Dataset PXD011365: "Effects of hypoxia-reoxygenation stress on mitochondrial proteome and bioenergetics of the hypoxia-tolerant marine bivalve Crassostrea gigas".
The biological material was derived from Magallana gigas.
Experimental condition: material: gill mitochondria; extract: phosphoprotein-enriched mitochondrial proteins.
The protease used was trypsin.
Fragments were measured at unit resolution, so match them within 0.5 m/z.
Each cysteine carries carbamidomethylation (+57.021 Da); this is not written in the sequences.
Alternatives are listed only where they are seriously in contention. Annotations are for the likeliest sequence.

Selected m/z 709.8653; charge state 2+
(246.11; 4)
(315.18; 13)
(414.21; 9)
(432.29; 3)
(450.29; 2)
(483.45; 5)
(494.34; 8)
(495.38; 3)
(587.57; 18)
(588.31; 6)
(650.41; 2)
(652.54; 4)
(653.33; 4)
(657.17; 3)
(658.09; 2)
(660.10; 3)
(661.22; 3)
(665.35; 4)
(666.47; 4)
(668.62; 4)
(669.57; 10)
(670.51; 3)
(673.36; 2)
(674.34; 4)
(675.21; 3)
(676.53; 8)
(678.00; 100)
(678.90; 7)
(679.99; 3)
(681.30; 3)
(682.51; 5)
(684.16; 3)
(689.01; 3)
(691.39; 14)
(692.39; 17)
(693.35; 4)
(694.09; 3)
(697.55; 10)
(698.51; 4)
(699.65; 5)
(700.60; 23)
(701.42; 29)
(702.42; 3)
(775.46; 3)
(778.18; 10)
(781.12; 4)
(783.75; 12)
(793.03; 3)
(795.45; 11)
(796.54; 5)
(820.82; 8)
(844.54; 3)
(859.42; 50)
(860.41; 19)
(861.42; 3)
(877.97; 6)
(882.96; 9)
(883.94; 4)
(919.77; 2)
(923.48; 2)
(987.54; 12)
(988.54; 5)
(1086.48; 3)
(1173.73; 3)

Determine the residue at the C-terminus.
Arginine, R.

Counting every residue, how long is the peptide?
It has 13 residues.

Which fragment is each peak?
b3-H2O 315.18 | b4-H2O 414.21 | b4 432.29 | y9 2+ 494.34 | y11 2+ or b11 2+ 587.57 | y6-H2O 673.36 | y6-NH3 674.34 | y6 691.39 | y8 859.42 | y8 isotope 860.41 | y9 987.54 | y9 isotope 988.54 | y10 1086.48

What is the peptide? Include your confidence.
NMSVKPANLM[+15.9949]AAR (confidence 0.99)

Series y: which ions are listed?
y6, y8, y9 and y10.

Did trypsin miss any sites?
Missed cleavages: none.